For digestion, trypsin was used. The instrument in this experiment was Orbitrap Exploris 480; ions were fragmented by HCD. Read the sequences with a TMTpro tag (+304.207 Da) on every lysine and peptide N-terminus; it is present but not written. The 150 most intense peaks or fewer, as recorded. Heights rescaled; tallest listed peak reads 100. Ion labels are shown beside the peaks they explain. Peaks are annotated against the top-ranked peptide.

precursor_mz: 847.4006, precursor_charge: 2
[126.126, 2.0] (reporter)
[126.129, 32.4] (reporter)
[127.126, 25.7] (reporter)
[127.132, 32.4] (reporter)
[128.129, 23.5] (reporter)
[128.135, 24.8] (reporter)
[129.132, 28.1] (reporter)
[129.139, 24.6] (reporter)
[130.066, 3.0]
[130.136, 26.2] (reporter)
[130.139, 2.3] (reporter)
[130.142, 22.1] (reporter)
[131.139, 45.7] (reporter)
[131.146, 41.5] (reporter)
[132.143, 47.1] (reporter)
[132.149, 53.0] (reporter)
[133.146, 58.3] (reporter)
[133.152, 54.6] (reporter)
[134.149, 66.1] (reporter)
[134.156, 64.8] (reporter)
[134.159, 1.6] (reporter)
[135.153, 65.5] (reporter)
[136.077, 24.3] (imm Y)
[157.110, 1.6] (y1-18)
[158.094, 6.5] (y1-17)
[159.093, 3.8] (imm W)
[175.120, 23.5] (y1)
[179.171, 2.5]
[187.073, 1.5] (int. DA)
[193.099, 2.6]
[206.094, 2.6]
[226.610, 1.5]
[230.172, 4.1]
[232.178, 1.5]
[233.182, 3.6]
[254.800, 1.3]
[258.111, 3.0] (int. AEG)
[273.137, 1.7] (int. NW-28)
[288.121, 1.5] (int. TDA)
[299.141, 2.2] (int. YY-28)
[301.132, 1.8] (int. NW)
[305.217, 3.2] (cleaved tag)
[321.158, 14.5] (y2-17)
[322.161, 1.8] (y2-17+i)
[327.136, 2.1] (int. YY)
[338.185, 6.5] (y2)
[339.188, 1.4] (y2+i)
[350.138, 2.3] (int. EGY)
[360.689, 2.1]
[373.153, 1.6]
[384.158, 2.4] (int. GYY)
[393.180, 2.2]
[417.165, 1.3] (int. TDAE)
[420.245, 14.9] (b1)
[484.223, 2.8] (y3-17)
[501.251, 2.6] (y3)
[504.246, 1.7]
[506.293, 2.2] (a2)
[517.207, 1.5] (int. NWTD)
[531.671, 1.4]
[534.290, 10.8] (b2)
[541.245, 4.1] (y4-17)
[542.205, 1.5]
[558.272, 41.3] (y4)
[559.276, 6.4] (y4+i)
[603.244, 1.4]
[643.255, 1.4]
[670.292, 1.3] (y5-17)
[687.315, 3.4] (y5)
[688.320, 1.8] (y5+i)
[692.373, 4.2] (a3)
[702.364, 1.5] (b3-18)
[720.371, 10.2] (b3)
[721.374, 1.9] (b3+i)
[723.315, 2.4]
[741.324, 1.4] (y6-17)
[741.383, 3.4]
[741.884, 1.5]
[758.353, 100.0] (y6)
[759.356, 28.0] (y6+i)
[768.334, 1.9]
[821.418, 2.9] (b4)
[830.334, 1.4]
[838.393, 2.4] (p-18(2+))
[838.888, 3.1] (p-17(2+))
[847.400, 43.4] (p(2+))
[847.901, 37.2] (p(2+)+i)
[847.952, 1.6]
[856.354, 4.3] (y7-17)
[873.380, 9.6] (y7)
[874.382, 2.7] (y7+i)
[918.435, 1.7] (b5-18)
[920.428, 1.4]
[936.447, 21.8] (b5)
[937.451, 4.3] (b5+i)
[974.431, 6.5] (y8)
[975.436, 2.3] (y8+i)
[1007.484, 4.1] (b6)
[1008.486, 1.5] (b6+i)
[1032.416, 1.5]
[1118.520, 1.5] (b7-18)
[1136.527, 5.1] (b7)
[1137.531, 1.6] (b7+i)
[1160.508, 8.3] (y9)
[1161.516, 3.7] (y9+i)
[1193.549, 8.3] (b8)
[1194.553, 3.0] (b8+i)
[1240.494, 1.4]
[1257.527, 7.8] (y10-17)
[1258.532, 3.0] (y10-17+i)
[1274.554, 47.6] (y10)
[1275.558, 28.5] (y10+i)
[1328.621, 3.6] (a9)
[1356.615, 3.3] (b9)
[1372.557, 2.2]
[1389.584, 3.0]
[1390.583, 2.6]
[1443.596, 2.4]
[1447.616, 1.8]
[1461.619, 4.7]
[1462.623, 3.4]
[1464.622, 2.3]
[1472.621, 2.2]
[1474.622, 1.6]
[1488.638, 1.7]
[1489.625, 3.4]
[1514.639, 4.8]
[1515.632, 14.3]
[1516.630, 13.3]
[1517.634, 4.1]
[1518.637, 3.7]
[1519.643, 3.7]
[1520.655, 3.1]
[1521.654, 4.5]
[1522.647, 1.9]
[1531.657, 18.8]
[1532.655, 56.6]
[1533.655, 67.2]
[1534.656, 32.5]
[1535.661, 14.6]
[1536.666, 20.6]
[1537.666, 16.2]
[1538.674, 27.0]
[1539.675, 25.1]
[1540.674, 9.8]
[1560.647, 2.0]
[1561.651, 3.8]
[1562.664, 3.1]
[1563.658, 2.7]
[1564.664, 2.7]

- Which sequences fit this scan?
  DNWTDAEGYYR
Probability: 99%
Next best: none in contention